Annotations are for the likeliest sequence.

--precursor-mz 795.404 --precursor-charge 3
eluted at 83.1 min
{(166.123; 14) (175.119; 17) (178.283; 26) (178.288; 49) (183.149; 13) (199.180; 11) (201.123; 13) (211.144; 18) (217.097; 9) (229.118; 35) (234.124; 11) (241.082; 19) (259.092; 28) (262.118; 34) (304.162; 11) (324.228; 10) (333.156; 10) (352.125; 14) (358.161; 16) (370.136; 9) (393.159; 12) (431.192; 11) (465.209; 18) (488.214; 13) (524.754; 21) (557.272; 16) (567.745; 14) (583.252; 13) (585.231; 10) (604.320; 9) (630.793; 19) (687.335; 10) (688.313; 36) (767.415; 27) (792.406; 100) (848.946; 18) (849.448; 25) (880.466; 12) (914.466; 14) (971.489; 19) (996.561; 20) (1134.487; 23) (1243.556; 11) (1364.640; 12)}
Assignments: 175.119: y1 | 304.162: y2 | 524.754: y9++ | 630.793: y11++ | 687.335: y12++ | 792.406: y14++ | 848.946: y15++ | 914.466: y16++ | 971.489: y17++ | 557.272: b5 | 688.313: b6 | 1243.556: y11-NH3 | 324.228: int. LPL | 333.156: int. AFN | 393.159: int. FNM | 849.448: y15++ M+1
Sequence: (pyro)-QLAFNMLPLLPDSEGSVREER
Estimated probability: 0.90
Molecular formula: C104H166N28O34S; Theoretical neutral mass: 2383.1842 Da; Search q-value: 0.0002; Protein: USG-1 protein (usg, P08390); Observed mass: 2383.190 Da; Residues the ladder does not order: Q1-F4, P8-L9, P11-D12, S13-E19

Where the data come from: The biological material was derived from Escherichia coli. Recorded for this sample: run type: fraction series; strain: K12; material: affinity pull-down eluate from cell lysate; genotype: SPA-tagged nusG; treatment: anti-FLAG pull-down, bait NusG; extract: sulfo-SDA crosslinked tryptic peptides, peptide size exclusion fraction; fraction: SEC fraction 08. Enzyme used for proteolysis: trypsin. The mass spectrometer was Orbitrap Fusion Lumos.